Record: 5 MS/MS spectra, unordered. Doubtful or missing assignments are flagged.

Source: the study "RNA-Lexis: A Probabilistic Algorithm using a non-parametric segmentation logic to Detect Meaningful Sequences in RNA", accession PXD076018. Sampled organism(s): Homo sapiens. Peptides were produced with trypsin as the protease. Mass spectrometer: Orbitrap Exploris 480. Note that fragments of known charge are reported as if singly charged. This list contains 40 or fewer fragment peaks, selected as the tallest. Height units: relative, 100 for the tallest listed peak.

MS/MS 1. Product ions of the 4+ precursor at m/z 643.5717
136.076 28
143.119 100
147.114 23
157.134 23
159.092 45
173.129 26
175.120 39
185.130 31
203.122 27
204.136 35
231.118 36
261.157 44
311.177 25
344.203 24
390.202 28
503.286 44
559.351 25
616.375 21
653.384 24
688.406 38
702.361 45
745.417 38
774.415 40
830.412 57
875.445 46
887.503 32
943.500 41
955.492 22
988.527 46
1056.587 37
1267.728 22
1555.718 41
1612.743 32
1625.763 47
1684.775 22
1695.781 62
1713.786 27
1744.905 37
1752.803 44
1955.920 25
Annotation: none made
Top candidate: unassigned

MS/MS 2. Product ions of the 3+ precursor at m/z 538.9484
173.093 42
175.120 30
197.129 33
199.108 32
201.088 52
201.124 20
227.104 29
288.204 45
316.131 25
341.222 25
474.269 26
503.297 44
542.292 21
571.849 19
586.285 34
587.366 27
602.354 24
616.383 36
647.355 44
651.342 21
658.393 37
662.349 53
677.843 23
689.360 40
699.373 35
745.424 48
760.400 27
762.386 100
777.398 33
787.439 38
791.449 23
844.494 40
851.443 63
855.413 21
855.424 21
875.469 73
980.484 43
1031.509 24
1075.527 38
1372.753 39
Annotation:
787.439,y7+
658.393,y6+
699.373,b6+
586.285,b5+
227.104,b2-NH3+
474.269,y4+
677.843,y12-NH3++
201.124,y2-NH3+
Top candidate: N(deam)KLNDLEEALQQAK (prob. 0.75); else NKLN(deam)DLEEALQQAK (prob. 0.10)
Further peaks fit a co-eluting peptide: EIEQEAAVELSQLR, 3+, precursor 538.95. Ions: y1+ 175.120, y2+ 288.204, y4+ 503.297, y5+ 616.383, y6+ 745.424, y7+ 844.494

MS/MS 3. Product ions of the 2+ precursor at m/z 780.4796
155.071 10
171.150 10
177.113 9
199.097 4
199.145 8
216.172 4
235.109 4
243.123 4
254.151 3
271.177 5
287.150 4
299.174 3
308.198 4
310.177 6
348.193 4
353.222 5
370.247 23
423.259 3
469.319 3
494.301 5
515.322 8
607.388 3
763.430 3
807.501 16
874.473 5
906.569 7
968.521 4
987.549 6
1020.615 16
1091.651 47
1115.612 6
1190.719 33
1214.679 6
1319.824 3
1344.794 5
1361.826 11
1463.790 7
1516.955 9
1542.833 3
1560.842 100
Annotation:
1091.651,y10+
1190.719,y11+
370.247,b3+
807.501,y7+
1020.615,y9+
1361.826,y12+
171.150,a2+
199.145,b2+
906.569,y8+
310.177,y2+
494.301,y4+
353.222,b3-NH3+
271.177,int VK(carb)
1344.794,y12-NH3+
348.193,int ALY
469.319,b4+
423.259,y3+
607.388,y5+
Top candidate: VVK(carb)VANVSLLALYK (prob. 0.90)
Precursor mass error: -0.0 ppm
Explained intensity: 50%
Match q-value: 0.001
Order not shown by the fragments: S8-L9, Y13-K14

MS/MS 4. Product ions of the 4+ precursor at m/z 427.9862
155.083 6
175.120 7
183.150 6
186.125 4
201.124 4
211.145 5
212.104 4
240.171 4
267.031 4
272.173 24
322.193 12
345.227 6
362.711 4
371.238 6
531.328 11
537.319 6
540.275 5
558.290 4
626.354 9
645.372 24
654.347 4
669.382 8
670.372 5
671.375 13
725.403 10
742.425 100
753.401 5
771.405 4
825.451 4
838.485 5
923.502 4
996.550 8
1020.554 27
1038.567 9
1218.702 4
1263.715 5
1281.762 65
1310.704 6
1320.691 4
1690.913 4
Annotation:
1020.554,y10-H2O+
272.173,y2+
671.375,b6+
1038.567,y10+
175.120,y1+
371.238,y3+
537.319,y5-H2O+
540.275,b5-H2O+
771.405,y7+
186.125,b2+
558.290,b5+
654.347,b6-NH3+
1320.691,b13-H2O+
923.502,y9-H2O+
825.451,b8+
Top candidate: KGEKDIPGLTDTT(-h2o)VPR (prob. 0.40); else KGEKDIPGLTDT(-h2o)TVPR (prob. 0.35); else KGEKDIPGLT(-h2o)DTTVPR (prob. 0.05); else KGEKDIPGLTD(-h2o)TTVPR (prob. 0.05)

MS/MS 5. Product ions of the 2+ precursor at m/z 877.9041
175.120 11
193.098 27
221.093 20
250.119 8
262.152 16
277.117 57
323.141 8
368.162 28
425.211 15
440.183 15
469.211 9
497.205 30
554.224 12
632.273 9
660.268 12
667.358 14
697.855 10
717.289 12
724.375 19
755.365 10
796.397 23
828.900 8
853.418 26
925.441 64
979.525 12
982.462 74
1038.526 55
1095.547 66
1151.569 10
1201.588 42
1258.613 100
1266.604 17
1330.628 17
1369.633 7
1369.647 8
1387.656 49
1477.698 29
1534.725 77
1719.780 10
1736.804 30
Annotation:
1258.613,y9+
1534.725,y11+
982.462,y7+
1095.547,y8+
277.117,int FE
1387.656,y10+
497.205,b4+
368.162,b3+
193.098,a2+
853.418,y6+
221.093,b2+
724.375,y5+
262.152,y2+
440.183,int YFE
660.268,b5+
175.120,y1+
632.273,a5+
469.211,a4+
1369.633,y10-H2O+
Top candidate: GYFEYIEENK(cam)YSR (prob. 0.50); else GYFEYIE(cam)ENKYSR (prob. 0.10); else GYFEYIEE(cam)NKYSR (prob. 0.10); else GYFE(cam)YIEENKYSR (prob. 0.05)